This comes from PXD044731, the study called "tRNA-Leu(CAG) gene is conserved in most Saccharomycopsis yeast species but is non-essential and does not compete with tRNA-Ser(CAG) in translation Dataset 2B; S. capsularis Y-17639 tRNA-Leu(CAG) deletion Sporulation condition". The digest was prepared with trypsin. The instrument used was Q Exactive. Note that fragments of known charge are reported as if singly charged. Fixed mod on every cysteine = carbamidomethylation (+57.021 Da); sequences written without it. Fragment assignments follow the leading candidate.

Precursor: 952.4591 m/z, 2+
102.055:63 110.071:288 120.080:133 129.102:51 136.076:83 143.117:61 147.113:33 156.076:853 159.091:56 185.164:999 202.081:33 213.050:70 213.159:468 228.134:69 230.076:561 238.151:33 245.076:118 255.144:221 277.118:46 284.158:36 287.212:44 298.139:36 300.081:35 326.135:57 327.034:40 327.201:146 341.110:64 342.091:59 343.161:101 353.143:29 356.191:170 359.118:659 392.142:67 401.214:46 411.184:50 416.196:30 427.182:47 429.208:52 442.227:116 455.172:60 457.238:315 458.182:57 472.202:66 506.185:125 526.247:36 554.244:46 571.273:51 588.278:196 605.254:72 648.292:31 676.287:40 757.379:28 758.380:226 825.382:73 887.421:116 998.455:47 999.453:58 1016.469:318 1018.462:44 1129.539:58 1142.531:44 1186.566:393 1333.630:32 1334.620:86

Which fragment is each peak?
156.076 y1 +H; 255.144 y2 +V; 356.191 y3 +T; 457.238 y4 +T; 588.278 y5 +M; 758.380 y7 +GL; 887.421 y8 +E; 1016.469 y9 +E; 1129.539 y10 +I; 1186.566 y11 +G; 1333.630 y12 +F; 213.159 b2 +VI; 327.201 b3 +N; 442.227 b4 +D; 571.273 b5 +E; 998.455 y9-18; 554.244 b5-17; 185.164 a2; 202.081 internal ND-28; 228.134 internal IN; 230.076 internal ND; 245.076 internal DE; 277.118 internal EF; 341.110 internal NDE-18; 343.161 internal IND; 359.118 internal NDE; 392.142 internal DEF; 472.202 internal INDE; 506.185 internal NDEF; 102.055 imm. E; 110.071 imm. H; 120.080 imm. F; 999.453 y9-18 M+1

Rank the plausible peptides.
{"VINDEFGIEEGLMTTVH": 0.99}

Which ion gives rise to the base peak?
Identity of m/z 185.164: a2 - the first 2 residues (VI), charge 1+, minus CO.

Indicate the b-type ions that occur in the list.
b2, b3, b4 and b5.

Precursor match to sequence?
Compared with the calculated m/z (952.4589), the error amounts to +0.2 ppm.